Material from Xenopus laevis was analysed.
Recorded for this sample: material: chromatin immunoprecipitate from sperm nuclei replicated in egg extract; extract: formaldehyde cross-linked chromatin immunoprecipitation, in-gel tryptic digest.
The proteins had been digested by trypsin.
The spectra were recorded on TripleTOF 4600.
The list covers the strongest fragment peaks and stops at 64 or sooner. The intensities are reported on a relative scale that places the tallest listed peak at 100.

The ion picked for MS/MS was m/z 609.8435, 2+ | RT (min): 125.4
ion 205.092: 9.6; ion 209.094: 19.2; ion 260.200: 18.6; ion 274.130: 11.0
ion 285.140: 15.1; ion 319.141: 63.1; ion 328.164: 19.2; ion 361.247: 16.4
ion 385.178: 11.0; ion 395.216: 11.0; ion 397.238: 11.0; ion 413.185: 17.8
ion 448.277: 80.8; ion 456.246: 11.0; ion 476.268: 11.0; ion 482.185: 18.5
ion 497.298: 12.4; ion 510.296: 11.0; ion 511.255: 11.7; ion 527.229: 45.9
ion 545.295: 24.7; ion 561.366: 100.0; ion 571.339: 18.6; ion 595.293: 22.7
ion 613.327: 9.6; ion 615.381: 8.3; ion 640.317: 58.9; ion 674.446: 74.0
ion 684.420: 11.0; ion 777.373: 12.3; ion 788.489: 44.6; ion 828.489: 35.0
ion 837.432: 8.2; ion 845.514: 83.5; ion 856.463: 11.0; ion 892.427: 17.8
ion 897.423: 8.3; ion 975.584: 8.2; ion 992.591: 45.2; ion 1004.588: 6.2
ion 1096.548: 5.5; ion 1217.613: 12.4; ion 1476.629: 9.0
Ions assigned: y5 at 561.366; y8 at 845.514; y4 at 448.277; y6 at 674.446; internal FGN at 319.141; b6-H2O at 640.317; b5-H2O at 527.229; y9 at 992.591; y7 at 788.489; y8-NH3 at 828.489; b2-H2O at 209.094; y2 at 260.200; b4-H2O at 413.185; y3 at 361.247
Likeliest peptide: EPFGNILSTLK
Reliability: 0.99
Monoisotopic mass: 1217.6656 Da
Bond coverage: 8 of 10
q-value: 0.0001
Precursor neutral mass: 1217.672 Da
Residues the ladder does not order: E1-P2, L10-K11